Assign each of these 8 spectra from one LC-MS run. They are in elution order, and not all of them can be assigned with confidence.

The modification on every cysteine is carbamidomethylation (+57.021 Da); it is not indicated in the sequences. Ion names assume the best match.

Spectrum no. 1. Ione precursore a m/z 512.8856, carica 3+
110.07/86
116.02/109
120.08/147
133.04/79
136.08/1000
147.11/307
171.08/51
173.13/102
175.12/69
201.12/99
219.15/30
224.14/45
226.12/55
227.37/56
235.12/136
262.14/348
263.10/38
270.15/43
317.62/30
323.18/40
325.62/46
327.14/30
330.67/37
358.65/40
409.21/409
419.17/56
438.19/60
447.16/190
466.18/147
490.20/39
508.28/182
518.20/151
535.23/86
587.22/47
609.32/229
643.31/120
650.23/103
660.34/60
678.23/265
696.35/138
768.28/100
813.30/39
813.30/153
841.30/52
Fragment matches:
y1	147.11
y2	262.14
y3	409.21
y4	508.28
y5	609.32
y6	696.35
b4	447.16
b5	518.20
b6	678.23
b7	841.30
a4	419.17
a6	650.23
a7	813.30
internal TV-CO	173.13
internal TV	201.12
internal PH	235.12
internal FD	263.10
internal PHAC	466.18
imm(H)	110.07
imm(F)	120.08
imm(C(cam))	133.04
imm(Y)	136.08
Interpretation: D(-h2o)DPHACYSTVFDK
ID confidence: possible
Other candidates: DD(-h2o)PHACYSTVFDK [possible]
Organism: Bos taurus

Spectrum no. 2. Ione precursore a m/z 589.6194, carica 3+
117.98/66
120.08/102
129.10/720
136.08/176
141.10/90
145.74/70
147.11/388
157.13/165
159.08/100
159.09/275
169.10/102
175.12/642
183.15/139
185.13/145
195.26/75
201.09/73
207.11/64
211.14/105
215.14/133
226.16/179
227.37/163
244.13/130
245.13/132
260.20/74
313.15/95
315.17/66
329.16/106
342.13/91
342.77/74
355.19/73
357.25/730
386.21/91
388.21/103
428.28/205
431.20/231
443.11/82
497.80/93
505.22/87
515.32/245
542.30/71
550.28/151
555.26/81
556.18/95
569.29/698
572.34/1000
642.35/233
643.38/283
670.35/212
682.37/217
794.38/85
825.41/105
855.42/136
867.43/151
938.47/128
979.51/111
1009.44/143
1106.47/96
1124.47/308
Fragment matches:
y1	147.11
y2	260.20
y3	357.25
y4	428.28
y5	515.32
y6	572.34
y7	643.38
y9	855.42
b2	226.16
b3	355.19
b5	569.29
b6	682.37
b9	1009.44
b9++	505.22
b10	1124.47
y1-H2O	129.10
b3-H2O++	169.10
b10-H2O	1106.47
internal SA	159.08
internal PL-CO	183.15
internal PL	211.14
internal GSAP	313.15
internal PED	342.13
internal DDD(-h2o)D	443.11
Interpretation: KPEDVLDDD(-h2o)DAGSAPLK
ID confidence: likely
Other candidates: KPEDVLD(-h2o)DDDAGSAPLK [unlikely]; KPEDVLDD(-h2o)DDAGSAPLK [unlikely]
Organism: Homo sapiens

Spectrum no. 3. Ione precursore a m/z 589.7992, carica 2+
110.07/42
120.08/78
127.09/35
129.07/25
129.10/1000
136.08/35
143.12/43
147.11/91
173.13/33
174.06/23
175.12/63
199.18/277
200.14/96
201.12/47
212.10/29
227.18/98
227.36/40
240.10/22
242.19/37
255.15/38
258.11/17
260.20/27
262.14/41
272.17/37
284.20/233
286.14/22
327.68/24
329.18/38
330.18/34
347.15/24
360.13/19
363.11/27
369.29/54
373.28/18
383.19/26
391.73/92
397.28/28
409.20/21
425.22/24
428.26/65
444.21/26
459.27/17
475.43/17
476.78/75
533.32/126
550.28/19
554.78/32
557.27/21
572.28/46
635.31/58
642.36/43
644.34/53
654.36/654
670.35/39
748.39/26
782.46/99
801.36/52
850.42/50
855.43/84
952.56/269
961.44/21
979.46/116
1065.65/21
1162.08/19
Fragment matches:
y1	147.11
y2	260.20
y3	373.28
y4	533.32
y7	850.42
y8	979.46
b2	200.14
b3	329.18
b4	444.21
y1-H2O	129.10
y2-H2O	242.19
y8-H2O	961.44
Interpretation: AKQ(deam)DMACLLK
ID confidence: probable
Other candidates: none
Modified residues: deamidation on Q3; Formula: C49H87N13O16S2; Calculated mass: 1177.5835 Da; Bond coverage: 7 of 9

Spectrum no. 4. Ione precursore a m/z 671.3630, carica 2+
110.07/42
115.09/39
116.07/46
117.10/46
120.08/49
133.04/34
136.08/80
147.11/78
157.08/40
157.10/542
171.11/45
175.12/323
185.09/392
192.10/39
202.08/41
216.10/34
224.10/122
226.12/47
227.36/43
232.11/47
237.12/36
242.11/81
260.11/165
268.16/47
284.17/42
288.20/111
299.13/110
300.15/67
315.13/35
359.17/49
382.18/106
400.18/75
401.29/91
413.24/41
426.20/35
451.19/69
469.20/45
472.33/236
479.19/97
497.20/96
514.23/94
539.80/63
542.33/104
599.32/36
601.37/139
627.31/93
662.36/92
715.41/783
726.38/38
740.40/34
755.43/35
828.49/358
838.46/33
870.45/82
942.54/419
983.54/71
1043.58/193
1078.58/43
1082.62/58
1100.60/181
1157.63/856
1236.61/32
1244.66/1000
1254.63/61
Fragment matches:
y1	175.12
y2	288.20
y3	401.29
y4	472.33
y5	601.37
y6	715.41
y7	828.49
y8	942.54
y9	1043.58
y10	1100.60
y11	1157.63
y12	1244.66
b2	185.09
b3	242.11
b4	299.13
b5	400.18
b6	514.23
b7	627.31
b3-H2O	224.10
b6-NH3	497.20
a2	157.10
a7	599.32
parent-H2O++	662.36
internal SGG	202.08
internal TN	216.10
internal NEA	315.13
Interpretation: PSGGTNINEALLR
ID confidence: probable
Other candidates: none
Modified residues: none; Formula: C56H96N18O20; Calculated mass: 1340.7048 Da; Bond coverage: 12 of 12; Organism: Homo sapiens

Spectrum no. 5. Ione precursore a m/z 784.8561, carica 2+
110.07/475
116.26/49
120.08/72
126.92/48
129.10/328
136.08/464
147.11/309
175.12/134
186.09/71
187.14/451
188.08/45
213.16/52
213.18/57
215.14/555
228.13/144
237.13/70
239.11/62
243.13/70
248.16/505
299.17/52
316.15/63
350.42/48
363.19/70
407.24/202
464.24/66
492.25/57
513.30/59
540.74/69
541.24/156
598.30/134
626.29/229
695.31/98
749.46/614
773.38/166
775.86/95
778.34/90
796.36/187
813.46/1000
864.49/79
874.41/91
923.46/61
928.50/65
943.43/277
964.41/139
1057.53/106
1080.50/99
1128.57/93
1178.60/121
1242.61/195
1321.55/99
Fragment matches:
y1	147.11
y2	248.16
y3	363.19
y4	464.24
y6	695.31
y7	796.36
y8	943.43
y9++	540.74
b2	243.13
b5	626.29
b6	773.38
b7	874.41
b11	1321.55
y1-H2O	129.10
y7-H2O	778.34
a2	215.14
a5	598.30
parent-H2O++	775.86
imm(H)	110.07
imm(F)	120.08
imm(Y)	136.08
Interpretation: EIYT(-h2o)HFTCATDTK
ID confidence: probable
Other candidates: none
Modified residues: dehydration on T4; Formula: C69H101N17O23S; Calculated mass: 1567.6977 Da; Bond coverage: 9 of 12

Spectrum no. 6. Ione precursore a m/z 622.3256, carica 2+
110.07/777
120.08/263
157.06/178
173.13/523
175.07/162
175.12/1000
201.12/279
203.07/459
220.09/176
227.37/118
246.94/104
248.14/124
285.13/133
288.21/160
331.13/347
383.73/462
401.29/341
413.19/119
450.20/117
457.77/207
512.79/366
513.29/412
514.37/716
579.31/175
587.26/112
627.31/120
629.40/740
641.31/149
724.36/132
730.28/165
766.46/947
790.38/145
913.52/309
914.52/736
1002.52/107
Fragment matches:
y1	175.12
y2	288.21
y3	401.29
y4	514.37
y5	629.40
y6	766.46
y6++	383.73
y7	913.52
b2	203.07
b3	331.13
b6	730.28
y8-NH3++	512.79
a2	175.07
internal FH	285.13
imm(H)	110.07
imm(F)	120.08
y8-NH3++ iso1	513.29
Interpretation: SDQFHDILIR
ID confidence: confident
Other candidates: none
Modified residues: none; Formula: C55H86N16O17; Calculated mass: 1242.6357 Da; Bond coverage: 8 of 9; Organism: Homo sapiens

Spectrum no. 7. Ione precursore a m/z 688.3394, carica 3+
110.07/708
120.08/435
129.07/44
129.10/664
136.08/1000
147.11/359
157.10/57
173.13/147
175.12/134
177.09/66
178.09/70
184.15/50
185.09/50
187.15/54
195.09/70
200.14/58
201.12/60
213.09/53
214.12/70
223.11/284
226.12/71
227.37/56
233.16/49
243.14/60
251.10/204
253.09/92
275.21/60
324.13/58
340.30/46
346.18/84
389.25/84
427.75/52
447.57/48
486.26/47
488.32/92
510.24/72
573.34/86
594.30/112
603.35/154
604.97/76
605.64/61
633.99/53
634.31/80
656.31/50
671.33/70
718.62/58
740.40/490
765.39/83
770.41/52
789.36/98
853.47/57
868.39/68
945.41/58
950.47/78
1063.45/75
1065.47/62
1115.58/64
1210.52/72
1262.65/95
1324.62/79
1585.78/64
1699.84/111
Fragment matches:
y1	147.11
y2	275.21
y3	389.25
y4	488.32
y5	603.35
y6	740.40
y9	1115.58
y10	1262.65
y13	1585.78
y14	1699.84
y16++	950.47
b2	251.10
b9	1063.45
b10	1210.52
y1-H2O	129.10
b3-H2O	346.18
a2	223.11
internal SL-CO	173.13
internal GH	195.09
internal SL	201.12
internal VN	214.12
internal HD	253.09
internal GHE	324.13
imm(H)	110.07
imm(F)	120.08
imm(Y)	136.08
Interpretation: YSLNGHEFDFIHDVNKK
ID confidence: confident
Other candidates: none
Modified residues: none; Formula: C94H135N25O28; Calculated mass: 2061.9908 Da; Bond coverage: 14 of 16; Organism: Homo sapiens

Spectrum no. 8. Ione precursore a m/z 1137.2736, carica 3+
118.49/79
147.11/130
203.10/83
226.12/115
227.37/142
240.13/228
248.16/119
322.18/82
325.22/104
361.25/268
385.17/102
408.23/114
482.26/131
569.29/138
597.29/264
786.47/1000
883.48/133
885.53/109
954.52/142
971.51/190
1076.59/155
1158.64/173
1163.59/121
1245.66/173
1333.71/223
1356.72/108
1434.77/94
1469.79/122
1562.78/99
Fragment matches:
y1	147.11
y2	248.16
y3	361.25
y7	786.47
y8	885.53
y11	1158.64
y12	1245.66
b10	971.51
b14	1356.72
b15	1469.79
b4-H2O	385.17
b6-H2O	569.29
internal TT	203.10
internal PQ	226.12
internal PAA	240.13
internal PAAIE	482.26
internal PAAIED	597.29
Interpretation: EATTLAN(deam)GVLASLNLPAAIEDVSGDTVPQSILTK
ID confidence: likely
Other candidates: none

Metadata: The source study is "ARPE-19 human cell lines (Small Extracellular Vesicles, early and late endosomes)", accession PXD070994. The biological source of the sample is Homo sapiens. The study asks how LAMP2A, whose levels decline with aging, affects endosomal maturation, the protein content of endosomes and the exosome pathway in retinal pigment epithelial cells. Wild-type and knockout ARPE-19 cells were compared by label-free proteomics of small extracellular vesicles, early endosomes and late endosomes. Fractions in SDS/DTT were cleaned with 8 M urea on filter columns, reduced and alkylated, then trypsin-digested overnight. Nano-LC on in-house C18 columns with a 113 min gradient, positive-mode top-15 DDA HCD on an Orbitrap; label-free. Conditions of this sample: strain: ARPE-19; material: small extracellular vesicles. The protein sample was treated with trypsin for digestion. Note that the instrument was Q Exactive HF.